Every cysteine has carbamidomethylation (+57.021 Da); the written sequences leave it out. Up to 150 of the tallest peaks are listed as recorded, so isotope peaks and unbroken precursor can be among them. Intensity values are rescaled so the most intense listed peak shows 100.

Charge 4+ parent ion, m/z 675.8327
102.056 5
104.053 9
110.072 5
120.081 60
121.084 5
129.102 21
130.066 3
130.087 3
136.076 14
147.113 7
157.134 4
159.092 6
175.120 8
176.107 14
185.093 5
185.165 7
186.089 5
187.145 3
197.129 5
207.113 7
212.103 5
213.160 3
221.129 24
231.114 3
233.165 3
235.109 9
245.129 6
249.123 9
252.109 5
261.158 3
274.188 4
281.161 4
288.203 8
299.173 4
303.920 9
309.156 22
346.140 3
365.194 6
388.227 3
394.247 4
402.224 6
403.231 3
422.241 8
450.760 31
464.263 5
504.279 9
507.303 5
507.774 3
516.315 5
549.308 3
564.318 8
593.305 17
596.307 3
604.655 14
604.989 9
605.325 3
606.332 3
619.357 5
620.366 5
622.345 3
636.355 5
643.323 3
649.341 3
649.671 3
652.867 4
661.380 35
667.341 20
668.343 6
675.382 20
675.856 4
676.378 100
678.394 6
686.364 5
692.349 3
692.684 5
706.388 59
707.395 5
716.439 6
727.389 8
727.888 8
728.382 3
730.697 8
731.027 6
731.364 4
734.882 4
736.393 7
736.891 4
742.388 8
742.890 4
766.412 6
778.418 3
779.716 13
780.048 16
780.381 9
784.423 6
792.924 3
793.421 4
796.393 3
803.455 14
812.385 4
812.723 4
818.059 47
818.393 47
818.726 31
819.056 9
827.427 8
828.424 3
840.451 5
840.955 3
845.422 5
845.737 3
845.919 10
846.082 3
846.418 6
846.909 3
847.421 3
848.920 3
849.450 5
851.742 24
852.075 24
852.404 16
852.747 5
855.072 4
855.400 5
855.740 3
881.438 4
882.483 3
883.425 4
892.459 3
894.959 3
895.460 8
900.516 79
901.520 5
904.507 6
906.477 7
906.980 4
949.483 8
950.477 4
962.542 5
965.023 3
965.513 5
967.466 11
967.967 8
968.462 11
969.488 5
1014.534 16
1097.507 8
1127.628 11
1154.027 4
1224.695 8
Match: ERDIEALKSSLQTMESDVYTEVR via the M+1 peak, fairly confident
PTMs: none
Formula: C113H187N31O43S
Intensity explained: 12%
Neutral mass: 2699.302 Da (M+1 peak)
Order not shown by the fragments: R2-L7, K8-T13, T20-E21
Annotated peaks: 102.056: a1; 104.053: immonium M; 136.076: immonium Y; 175.120: y1; 249.123: b4-NH3(2+); 274.188: y2; 504.279: y4; 643.323: y22(4+); 667.341: y5; 668.343: y5+i; 727.389: b13-H2O(2+); 727.888: b13-H2O(2+)+i; 736.393: b13(2+); 736.891: b13(2+)+i; 766.412: y6; 827.427: b7; 828.424: b7+i; 881.438: y7; 967.466: b17(2+); 967.967: b17(2+)+i; 968.462: y8; 1097.507: y9
Further peaks fit a co-eluting peptide: NHLVEIPPNLPSSLVELR, 3+, precursor 676.38. Ions: 252.109: b2; 288.203: y2; 365.194: b3; 464.263: b4; 516.315: y4; 593.305: b5; 706.388: b6; 900.516: y8; 1014.534: b9; 1127.628: b10; 1224.695: y11

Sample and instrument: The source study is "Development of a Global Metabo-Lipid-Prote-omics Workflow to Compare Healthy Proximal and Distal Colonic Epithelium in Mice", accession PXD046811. Source organism: Mus musculus. Experimental condition: genotype: wild type; health: healthy. Protein cleavage by trypsin. Acquisition: HCD on Q Exactive HF-X.